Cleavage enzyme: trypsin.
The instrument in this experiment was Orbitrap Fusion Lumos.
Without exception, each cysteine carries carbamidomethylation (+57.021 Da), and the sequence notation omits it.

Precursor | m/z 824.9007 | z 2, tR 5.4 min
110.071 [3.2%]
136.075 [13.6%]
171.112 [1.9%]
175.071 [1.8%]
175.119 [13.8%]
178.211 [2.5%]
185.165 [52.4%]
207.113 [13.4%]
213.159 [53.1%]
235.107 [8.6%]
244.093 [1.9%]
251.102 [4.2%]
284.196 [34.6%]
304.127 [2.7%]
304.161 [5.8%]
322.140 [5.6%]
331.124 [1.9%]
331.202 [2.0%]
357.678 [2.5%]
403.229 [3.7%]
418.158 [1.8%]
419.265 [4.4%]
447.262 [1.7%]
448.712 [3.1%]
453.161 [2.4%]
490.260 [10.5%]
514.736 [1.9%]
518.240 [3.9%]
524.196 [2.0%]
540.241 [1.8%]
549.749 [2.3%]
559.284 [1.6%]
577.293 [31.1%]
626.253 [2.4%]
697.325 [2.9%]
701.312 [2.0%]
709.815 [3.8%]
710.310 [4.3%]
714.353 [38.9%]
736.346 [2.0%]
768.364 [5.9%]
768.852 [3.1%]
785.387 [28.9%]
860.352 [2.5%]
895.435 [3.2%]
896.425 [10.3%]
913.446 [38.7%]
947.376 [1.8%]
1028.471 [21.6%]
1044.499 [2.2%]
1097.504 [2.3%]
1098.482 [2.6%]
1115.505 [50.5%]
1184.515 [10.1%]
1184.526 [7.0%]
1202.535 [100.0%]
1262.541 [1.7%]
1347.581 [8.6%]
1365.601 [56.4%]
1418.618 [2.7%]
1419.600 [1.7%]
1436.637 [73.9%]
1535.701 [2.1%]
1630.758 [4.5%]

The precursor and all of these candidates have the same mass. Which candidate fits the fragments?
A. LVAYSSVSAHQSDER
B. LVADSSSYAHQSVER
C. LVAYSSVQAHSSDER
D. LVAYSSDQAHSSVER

Answer: D
Tally of matched b and y ions: 13 for A, 10 for B, 13 for C and 20 for D.

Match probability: 0.99
Ion assignments:
110.071,immonium H
136.075,immonium Y
171.112,internal VA
175.071,internal SS
175.119,y1
185.165,a2
207.113,internal AY-CO
213.159,b2
235.107,internal AY
244.093,internal DQ
251.102,internal YS
284.196,b3
304.127,internal AYS-H2O
304.161,y2
322.140,internal AYS
331.124,internal SDQ
403.229,y3
418.158,internal SSDQ
419.265,a4
447.262,b4
448.712,y8-NH3^2
453.161,internal YSSD
490.260,y4
514.736,y9^2
549.749,y10-NH3^2
559.284,y5-H2O
577.293,y5
697.325,y6-NH3
709.815,y13-H2O^2
710.310,y13-NH3^2
714.353,y6
736.346,b7
768.364,y14^2
785.387,y7
895.435,y8-H2O
896.425,y8-NH3
913.446,y8
1028.471,y9
1097.504,y10-H2O
1098.482,y10-NH3
1115.505,y10
1184.526,y11-H2O
1202.535,y11
1347.581,y12-H2O
1365.601,y12
1418.618,y13-H2O
1419.600,y13-NH3
1436.637,y13
1535.701,y14